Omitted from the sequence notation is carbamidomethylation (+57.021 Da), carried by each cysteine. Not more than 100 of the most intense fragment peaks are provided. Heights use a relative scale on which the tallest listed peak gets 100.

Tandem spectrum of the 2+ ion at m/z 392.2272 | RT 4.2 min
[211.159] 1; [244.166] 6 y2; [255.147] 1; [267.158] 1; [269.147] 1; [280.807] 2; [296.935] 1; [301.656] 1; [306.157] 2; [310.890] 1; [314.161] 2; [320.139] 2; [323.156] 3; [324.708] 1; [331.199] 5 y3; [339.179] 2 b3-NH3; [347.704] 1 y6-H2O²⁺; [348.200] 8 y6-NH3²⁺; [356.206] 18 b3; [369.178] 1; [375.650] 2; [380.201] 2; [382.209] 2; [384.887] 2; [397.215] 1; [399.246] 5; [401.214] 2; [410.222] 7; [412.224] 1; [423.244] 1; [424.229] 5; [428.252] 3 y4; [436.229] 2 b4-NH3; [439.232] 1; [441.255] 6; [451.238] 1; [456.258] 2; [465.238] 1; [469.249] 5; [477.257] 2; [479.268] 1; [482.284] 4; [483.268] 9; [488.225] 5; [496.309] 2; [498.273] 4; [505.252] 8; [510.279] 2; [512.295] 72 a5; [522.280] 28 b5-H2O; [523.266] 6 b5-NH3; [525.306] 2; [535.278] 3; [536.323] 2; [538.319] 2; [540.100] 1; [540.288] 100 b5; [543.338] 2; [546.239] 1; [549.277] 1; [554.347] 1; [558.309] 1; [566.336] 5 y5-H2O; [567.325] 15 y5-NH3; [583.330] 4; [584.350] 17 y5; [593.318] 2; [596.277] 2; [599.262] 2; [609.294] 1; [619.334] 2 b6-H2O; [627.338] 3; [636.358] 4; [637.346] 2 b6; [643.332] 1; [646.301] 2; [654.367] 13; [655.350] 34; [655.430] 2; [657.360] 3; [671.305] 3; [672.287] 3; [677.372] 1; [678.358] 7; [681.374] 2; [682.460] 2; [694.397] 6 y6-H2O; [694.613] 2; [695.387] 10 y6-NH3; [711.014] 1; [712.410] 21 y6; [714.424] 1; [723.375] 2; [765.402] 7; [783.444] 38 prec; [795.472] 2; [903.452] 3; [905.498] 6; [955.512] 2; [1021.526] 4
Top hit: AQRPSPK
Certainty: 0.99
Modified residues: none; Elemental formula: C33H58N12O10; Mass error: -0.0 ppm; Matched intensity: 60%; Backbone bonds with an ion: 6 of 6; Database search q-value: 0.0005; Protein: Protein capicua homolog (Cic, Q924A2); Position in protein: 2071-2077; Taxon: Mus musculus; Residues whose order the peaks leave open: none

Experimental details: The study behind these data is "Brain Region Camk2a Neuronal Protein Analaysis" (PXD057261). Species: Mus musculus. Camk2a+ excitatory neurons in mice were labelled in vivo with a cell-type-specific BONCAT tool (mutant PheRS expressed under Camk2a-Cre), brain regions were dissected, and labelled nascent proteins were enriched and analysed by LC-MS. These runs compare cortex from a BONCAT transgenic mouse with a wild-type background control to identify labelled neuronal proteins. Sample conditions: extract: BONCAT-labelled protein enrichment (DBCO beads). enzyme=trypsin. Acquisition instrument: timsTOF Pro.